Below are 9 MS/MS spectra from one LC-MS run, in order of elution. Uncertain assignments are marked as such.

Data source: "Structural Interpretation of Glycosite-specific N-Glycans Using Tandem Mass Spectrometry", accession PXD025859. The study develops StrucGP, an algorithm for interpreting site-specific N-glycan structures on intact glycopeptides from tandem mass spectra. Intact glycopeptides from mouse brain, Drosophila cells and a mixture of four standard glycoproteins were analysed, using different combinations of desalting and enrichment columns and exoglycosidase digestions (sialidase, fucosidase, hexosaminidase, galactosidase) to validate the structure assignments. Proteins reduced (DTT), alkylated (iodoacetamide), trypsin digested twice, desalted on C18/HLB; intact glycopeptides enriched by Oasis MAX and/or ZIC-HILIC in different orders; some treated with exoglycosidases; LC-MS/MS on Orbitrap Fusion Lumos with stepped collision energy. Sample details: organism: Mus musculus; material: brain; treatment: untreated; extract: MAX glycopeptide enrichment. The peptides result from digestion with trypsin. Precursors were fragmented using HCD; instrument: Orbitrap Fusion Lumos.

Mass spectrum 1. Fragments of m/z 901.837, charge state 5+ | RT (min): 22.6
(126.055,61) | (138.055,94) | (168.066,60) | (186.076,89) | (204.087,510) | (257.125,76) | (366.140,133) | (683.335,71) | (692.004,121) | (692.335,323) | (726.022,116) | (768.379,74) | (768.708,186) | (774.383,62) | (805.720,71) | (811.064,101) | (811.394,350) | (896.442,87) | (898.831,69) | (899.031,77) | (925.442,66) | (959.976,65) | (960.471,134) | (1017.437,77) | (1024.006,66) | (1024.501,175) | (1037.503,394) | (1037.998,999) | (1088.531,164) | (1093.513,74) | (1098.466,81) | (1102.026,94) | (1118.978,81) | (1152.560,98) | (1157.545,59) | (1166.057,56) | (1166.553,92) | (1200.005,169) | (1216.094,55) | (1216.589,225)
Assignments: 1037.503 -> y16++, 692.004 -> y16+++, 768.379 -> b12++, 896.442 -> b14++ +QQ, 960.471 -> b15++ +Q, 1024.501 -> b16++ +Q, 683.335 -> b16+++, 1088.531 -> b17++ +Q, 726.022 -> b17+++, 1152.560 -> b18++ +Q, 768.708 -> b18+++, 1216.589 -> b19++ +Q, 811.394 -> b19+++
First choice: HHLLQ[Deamidated]QQQQQQHQQQQQQQPQQQQQQHQQQQQQQR
Estimated probability: 0.10
Other contenders: HHLLQQ[Deamidated]QQQQQHQQQQQQQPQQQQQQHQQQQQQQR (0.10); HHLLQQQ[Deamidated]QQQQHQQQQQQQPQQQQQQHQQQQQQQR (0.10); HHLLQQQQ[Deamidated]QQQHQQQQQQQPQQQQQQHQQQQQQQR (0.05)
Too few site-determining ions to place the modification firmly.
Observed mass: 4504.149 Da

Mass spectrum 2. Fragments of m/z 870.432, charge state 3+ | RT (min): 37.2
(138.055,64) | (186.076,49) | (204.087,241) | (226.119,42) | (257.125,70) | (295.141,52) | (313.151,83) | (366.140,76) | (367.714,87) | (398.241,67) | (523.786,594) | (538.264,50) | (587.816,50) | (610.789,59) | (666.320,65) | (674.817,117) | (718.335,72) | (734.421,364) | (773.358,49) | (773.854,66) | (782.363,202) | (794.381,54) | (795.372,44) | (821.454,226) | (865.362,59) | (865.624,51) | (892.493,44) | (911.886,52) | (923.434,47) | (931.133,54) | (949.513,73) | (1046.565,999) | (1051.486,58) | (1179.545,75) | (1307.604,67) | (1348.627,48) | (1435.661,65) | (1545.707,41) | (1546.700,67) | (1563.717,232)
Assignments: 398.241 -> y4, 734.421 -> y8, 367.714 -> y8++, 821.454 -> y9 +S, 892.493 -> y10 +A, 949.513 -> y11 +G, 1046.565 -> y12 +P, 523.786 -> y12++, 587.816 -> y13++ +Q, 313.151 -> b4, 538.264 -> b6 +PQ, 666.320 -> b7 +Q, 794.381 -> b8 +Q, 1051.486 -> b10 +Q[Deamidated]Q, 1179.545 -> b11 +Q, 1307.604 -> b12 +Q, 1435.661 -> b13 +Q, 1563.717 -> b14 +Q, 295.141 -> b4-H2O, 1545.707 -> b14-H2O, 1546.700 -> b14-NH3, 226.119 -> int(PQ), 257.125 -> int(QQ)
First choice: GGTPPQQQQ[Deamidated]QQQQQPGASPPAAPGPK
Estimated probability: 0.55
Other contenders: GGTPPQQQ[Deamidated]QQQQQQPGASPPAAPGPK (0.20); GGTPPQQQQQ[Deamidated]QQQQPGASPPAAPGPK (0.15)
Too few site-determining ions to place the modification firmly.
Observed mass: 2608.274 Da

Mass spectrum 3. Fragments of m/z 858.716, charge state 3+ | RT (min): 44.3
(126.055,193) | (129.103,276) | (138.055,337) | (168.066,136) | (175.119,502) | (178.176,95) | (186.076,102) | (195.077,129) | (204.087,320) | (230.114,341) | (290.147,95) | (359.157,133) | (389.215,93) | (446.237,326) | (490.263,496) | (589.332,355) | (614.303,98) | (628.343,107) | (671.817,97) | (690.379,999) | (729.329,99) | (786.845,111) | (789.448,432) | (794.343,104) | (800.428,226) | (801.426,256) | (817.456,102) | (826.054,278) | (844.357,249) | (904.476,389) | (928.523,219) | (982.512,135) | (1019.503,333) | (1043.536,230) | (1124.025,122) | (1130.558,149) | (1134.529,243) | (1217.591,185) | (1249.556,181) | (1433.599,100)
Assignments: 175.119 -> y1 +R, 290.147 -> y2 +D, 389.215 -> y3 +V, 490.263 -> y4 +T, 589.332 -> y5 +V, 690.379 -> y6 +T, 789.448 -> y7 +V, 904.476 -> y8 +D, 1019.503 -> y9 +D, 1134.529 -> y10 +D, 1249.556 -> y11 +D, 230.114 -> b2 +TQ, 359.157 -> b3 +E, 628.343 -> b5 +LR, 800.428 -> b7 +TA, 928.523 -> b8 +K, 1433.599 -> y13-H3PO4, 1124.025 -> y20-H3PO4++, 614.303 -> b11-H3PO4++, 671.817 -> b12-H3PO4++, 729.329 -> b13-H3PO4++, 786.845 -> b14-H3PO4++, 844.357 -> b15-H3PO4++, 826.054 -> precursor-H3PO4+++
First choice: TQELRTAKDS[Phospho]DDDDDVTVTVDR
Estimated probability: 0.98
Formula: C99H165N30O48P; Theoretical neutral mass: 2573.1130 Da; Cleavages seen: 16 of 21; Observed mass: 2573.126 Da

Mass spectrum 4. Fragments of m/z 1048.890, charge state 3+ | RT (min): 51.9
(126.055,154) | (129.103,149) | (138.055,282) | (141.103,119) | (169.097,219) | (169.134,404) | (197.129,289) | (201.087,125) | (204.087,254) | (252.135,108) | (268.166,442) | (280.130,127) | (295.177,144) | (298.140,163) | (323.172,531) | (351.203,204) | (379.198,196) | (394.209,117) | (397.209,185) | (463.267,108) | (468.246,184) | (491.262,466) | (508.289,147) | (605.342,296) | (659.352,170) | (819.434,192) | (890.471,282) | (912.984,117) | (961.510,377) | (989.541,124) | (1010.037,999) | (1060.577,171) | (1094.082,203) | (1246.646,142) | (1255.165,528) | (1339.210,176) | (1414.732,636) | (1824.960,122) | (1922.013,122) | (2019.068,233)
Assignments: 819.434 -> y9, 890.471 -> y10 +A, 989.541 -> y11 +V, 1060.577 -> y12 +A, 1246.646 -> y14 +GE, 1414.732 -> y16 +PA, 1824.960 -> y20, 912.984 -> y20++, 1922.013 -> y21 +P, 961.510 -> y21++, 2019.068 -> y22 +P, 1010.037 -> y22++, 1094.082 -> y24++ +PA, 1255.165 -> y28++, 1339.210 -> y30++ +PA, 201.087 -> b2 +EA, 298.140 -> b3 +P, 397.209 -> b4 +V, 468.246 -> b5 +A, 280.130 -> b3-H2O, 379.198 -> b4-H2O, 141.103 -> int(AP-CO), 169.097 -> int(AP), 169.134 -> int(PV-CO), 197.129 -> int(PV), 252.135 -> int(PGP), 268.166 -> int(APV), 323.172 -> int(PAPG), 491.262 -> int(PAPGPA), 508.289 -> int(PPGQK), 605.342 -> int(PPPGQK)
First choice: EAPVAPAPGPAPAPPPGQKPAGEAVAGSGSGVLSR
Estimated probability: 0.90
Formula: C138H222N40O44; Theoretical neutral mass: 3143.6364 Da; Cleavages seen: 15 of 34; Observed mass: 3143.648 Da

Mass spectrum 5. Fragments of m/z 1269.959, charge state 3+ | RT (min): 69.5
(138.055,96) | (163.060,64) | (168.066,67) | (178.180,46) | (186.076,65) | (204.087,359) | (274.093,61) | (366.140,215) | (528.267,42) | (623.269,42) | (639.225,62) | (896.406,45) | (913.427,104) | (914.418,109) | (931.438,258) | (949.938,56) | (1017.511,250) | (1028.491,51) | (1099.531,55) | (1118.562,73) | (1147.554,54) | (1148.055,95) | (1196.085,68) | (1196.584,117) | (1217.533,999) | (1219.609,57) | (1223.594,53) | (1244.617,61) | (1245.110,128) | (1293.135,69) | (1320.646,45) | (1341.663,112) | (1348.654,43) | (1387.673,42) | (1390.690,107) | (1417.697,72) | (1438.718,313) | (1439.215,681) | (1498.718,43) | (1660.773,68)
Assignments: 1017.511 -> y9, 1118.562 -> y10 +T, 1219.609 -> y11 +T, 1348.654 -> y12 +E, 1147.554 -> y21++, 1196.085 -> y22++ +P, 1244.617 -> y23++ +P, 1293.135 -> y24++ +P, 1341.663 -> y25++ +P, 1438.718 -> y27++ +PP, 528.267 -> b5, 931.438 -> b9, 1028.491 -> b10 +P, 913.427 -> b9-H2O, 914.418 -> b9-NH3, 1148.055 -> y21++ M+1, 1196.584 -> y22++ M+1, 1245.110 -> y23++ M+1, 1439.215 -> y27++ M+1
First choice: ALDEVTSSQPPPPPPPPPPTQEAQETTPSLDEELSK selected as M+1
Estimated probability: 0.80
Observed mass: 3806.855 Da (M+1 peak)

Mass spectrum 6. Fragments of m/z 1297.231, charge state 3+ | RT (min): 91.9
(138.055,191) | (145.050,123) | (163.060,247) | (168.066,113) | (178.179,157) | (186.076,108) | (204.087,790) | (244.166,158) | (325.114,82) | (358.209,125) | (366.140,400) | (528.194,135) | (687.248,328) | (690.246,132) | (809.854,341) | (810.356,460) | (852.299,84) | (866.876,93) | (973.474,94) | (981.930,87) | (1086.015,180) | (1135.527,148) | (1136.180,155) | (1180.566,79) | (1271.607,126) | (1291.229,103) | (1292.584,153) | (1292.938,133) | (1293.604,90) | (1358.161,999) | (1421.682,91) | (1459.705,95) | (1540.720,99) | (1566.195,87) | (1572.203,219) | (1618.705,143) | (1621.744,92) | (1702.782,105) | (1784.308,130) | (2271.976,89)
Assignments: 244.166 -> y2 +PK, 358.209 -> y3 +N, 1618.705 -> y13, 809.854 -> y13++, 866.876 -> y14++ +N, 1291.229 -> precursor-NH3+++, 810.356 -> y13++ M+1
First choice: HDFIGEFTSTFQEMQEGTANPGQEM[Oxidation]QWDC[Carbamidomethyl]INPK selected as M+1
Estimated probability: 0.55
Observed mass: 3888.671 Da (M+1 peak)

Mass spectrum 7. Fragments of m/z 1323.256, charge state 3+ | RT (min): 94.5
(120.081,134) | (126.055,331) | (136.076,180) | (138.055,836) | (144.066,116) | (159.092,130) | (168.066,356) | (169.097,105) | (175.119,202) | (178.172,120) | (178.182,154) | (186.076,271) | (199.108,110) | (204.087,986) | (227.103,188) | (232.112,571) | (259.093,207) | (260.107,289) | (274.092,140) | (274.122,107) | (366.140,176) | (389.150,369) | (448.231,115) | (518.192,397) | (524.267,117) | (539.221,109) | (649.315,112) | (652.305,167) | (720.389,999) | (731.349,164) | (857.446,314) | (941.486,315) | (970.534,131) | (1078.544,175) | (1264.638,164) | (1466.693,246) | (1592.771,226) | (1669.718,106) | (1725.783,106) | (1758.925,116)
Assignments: 175.119 -> y1 +R, 524.267 -> y4 +AMF, 720.389 -> y6 +PV, 857.446 -> y7 +H, 970.534 -> y8 +L, 1264.638 -> y10 +MY, 1466.693 -> y12 +SD, 260.107 -> b2 +C[Carbamidomethyl]V, 389.150 -> b3 +E, 518.192 -> b4 +E, 232.112 -> a2, 199.108 -> int(PE-CO), 227.103 -> int(PE), 259.093 -> int(EE), 120.081 -> Imm-F, 136.076 -> Imm-Y, 159.092 -> Imm-W
First choice: C[Carbamidomethyl]VEELPEWNFDGSSTFQSEGSNSDMYLHPVAMFR selected as M+1
Estimated probability: 0.80
Other contenders: C[Carbamidomethyl]VEELPEWNFDGSSTFQSEGSNSNMYLHPVAMFR selected as M+2 (0.05)
More than one peptide fits the precursor and some of the fragments.
Observed mass: 3966.746 Da (M+1 peak)

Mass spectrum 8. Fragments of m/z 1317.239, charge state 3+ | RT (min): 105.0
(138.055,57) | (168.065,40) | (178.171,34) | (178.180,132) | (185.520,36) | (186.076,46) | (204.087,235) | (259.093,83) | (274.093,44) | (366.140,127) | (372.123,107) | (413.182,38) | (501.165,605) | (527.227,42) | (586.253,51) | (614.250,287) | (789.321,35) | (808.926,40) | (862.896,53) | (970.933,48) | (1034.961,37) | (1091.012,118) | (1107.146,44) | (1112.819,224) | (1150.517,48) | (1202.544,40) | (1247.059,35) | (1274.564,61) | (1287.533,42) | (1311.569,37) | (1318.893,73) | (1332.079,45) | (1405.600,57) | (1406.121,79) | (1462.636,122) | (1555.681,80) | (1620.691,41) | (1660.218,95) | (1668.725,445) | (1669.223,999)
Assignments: 862.896 -> y15++, 970.933 -> y17++ +SE, 1034.961 -> y18++ +Q, 1202.544 -> y21++ +STF, 1274.564 -> y23++ +GS, 1332.079 -> y24++ +D, 1405.600 -> y25++ +F, 1462.636 -> y26++ +N, 1555.681 -> y27++ +W, 1668.725 -> y29++ +PE, 372.123 -> b3 +C[Pyro-carbamidomethyl]VE, 501.165 -> b4 +E, 614.250 -> b5 +L, 1287.533 -> b10, 1150.517 -> y20-NH3++, 1660.218 -> y29-NH3++, 586.253 -> a5, 1311.569 -> precursor-NH3+++, 259.093 -> int(EE), 413.182 -> int(PEW), 527.227 -> int(PEWN), 789.321 -> int(PEWNFD), 1669.223 -> y29++ M+1
First choice: C[Pyro-carbamidomethyl]VEELPEWNFDGSSTFQSEGSNSDMYLHPVAMFR
Estimated probability: 0.40
Observed mass: 3948.695 Da

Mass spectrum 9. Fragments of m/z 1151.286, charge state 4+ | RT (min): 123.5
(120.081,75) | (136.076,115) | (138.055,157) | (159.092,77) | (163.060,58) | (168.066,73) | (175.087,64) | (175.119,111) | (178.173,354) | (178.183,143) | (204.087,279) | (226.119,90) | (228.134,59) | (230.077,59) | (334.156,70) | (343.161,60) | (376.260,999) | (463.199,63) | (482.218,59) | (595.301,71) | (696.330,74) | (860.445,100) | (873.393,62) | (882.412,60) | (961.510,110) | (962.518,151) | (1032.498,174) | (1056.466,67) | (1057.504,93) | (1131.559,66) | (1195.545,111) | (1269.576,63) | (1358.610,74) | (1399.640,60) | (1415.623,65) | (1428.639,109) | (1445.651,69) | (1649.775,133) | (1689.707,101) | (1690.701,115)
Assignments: 175.119 -> y1 +R, 482.218 -> y3 +C[Carbamidomethyl]F, 595.301 -> y4 +I, 873.393 -> y6 +YD, 1057.504 -> y8 +AL, 1415.623 -> y11 +DNE, 120.081 -> Imm-F, 136.076 -> Imm-Y
First choice: VSDTVVEPYNATLSVHQLVENTDETY[Phospho]SIDNEALYDIC[Carbamidomethyl]FR selected as M+2
Estimated probability: 0.10
Other contenders: VSDTVVEPY[Phospho]NATLSVHQLVENTDETYSIDNEALYDIC[Carbamidomethyl]FR selected as M+2 (0.10); VS[Phospho]DTVVEPYNATLSVHQLVENTDETYSIDNEALYDIC[Carbamidomethyl]FR selected as M+2 (0.05); VSDTVVEPYNATLS[Phospho]VHQLVENTDETYSIDNEALYDIC[Carbamidomethyl]FR selected as M+2 (0.05)
Too few site-determining ions to place the modification firmly.
Observed mass: 4601.115 Da (M+2 peak)